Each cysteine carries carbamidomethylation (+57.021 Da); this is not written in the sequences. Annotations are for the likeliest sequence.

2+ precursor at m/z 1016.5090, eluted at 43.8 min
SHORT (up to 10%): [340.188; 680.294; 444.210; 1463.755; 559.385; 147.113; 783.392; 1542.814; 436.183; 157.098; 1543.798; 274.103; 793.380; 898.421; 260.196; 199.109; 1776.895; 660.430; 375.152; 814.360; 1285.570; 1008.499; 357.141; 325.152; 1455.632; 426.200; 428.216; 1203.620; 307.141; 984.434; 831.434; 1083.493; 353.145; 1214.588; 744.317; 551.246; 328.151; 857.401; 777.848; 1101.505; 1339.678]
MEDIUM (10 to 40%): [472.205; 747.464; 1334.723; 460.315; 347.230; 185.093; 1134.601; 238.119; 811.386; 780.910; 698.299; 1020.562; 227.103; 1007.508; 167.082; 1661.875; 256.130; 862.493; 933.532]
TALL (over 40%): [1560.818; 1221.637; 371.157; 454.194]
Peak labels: 147.113 -> y1 +K | 260.196 -> y2 +L | 347.230 -> y3 +S | 460.315 -> y4 +L | 559.385 -> y5 +V | 660.430 -> y6 +T | 747.464 -> y7 +S | 862.493 -> y8 +D | 933.532 -> y9 +A | 1020.562 -> y10 +S | 1134.601 -> y11 +N | 1221.637 -> y12 +S | 1334.723 -> y13 +I | 1463.755 -> y14 +E | 1560.818 -> y15 +P | 780.910 -> y15++ | 1661.875 -> y16 +T | 831.434 -> y16++ | 1776.895 -> y17 +D | 185.093 -> b2 +PS | 256.130 -> b3 +A | 371.157 -> b4 +D | 472.205 -> b5 +T | 698.299 -> b7 +PE | 811.386 -> b8 +I | 898.421 -> b9 +S | 1285.570 -> b13 | 1203.620 -> y12-H2O | 1542.814 -> y15-H2O | 1543.798 -> y15-NH3 | 167.082 -> b2-H2O | 238.119 -> b3-H2O | 353.145 -> b4-H2O | 454.194 -> b5-H2O | 551.246 -> b6-H2O | 680.294 -> b7-H2O | 793.380 -> b8-H2O | 1455.632 -> b15-H2O | 157.098 -> a2 | 444.210 -> a5 | 783.392 -> a8 | 1007.508 -> prec-H2O++ | 199.109 -> internal TP | 227.103 -> internal PE | 274.103 -> internal SAD | 328.151 -> internal TPE | 340.188 -> internal PEI | 375.152 -> internal SADT
Proposed peptide: PSADTPEISNSADSTVLSLK (0.99)
Modifications: none; Formula: C85H142N22O35; Calculated mass: 2031.0008 Da; Matched intensity: 91%; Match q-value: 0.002; Source protein: Deoxyhypusine hydroxylase (LIA1, Q4HZ35); Residues: 3-22; Neutral mass: 2031.003 Da; Cleavage: one end was not made by the enzyme; Residues whose order the peaks leave open: P1-S2

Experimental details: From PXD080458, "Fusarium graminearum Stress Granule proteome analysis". Sample from Fusarium graminearum. Enzymatic digestion was performed using trypsin. The experiment used Q Exactive as its mass spectrometer.